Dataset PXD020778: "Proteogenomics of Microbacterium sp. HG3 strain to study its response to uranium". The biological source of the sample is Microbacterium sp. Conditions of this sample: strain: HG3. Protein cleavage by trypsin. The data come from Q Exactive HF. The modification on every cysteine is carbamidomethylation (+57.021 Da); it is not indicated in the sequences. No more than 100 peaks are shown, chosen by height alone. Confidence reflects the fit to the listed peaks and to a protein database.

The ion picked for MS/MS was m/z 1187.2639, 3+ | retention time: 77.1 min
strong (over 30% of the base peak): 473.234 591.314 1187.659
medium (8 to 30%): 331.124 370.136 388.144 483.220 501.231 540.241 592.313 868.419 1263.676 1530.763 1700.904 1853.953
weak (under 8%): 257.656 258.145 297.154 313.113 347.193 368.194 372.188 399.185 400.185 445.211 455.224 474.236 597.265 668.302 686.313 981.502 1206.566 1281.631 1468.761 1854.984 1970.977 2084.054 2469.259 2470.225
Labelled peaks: 347.19 = y3 +AEK, 591.31 = y5 +PF, 1853.95 = y18, 331.12 = b4, 388.14 = b5 +G, 501.23 = b6 +I, 686.31 = b9 +GGA, 258.15 = y2-H2O, 313.11 = b4-H2O, 370.14 = b5-H2O, 483.22 = b6-H2O, 540.24 = b7-H2O, 597.27 = b8-H2O, 668.30 = b9-H2O, 868.42 = b11-H2O, 981.50 = b12-H2O, 473.23 = a6, 400.19 = internal QVGD, 445.21 = internal PFAE, 474.24 = a6 13C, 592.31 = y5 13C
Proposed peptide: TGGDGIGGASILASDTFADGGPTKRPAVQVGDPFAEK - 60%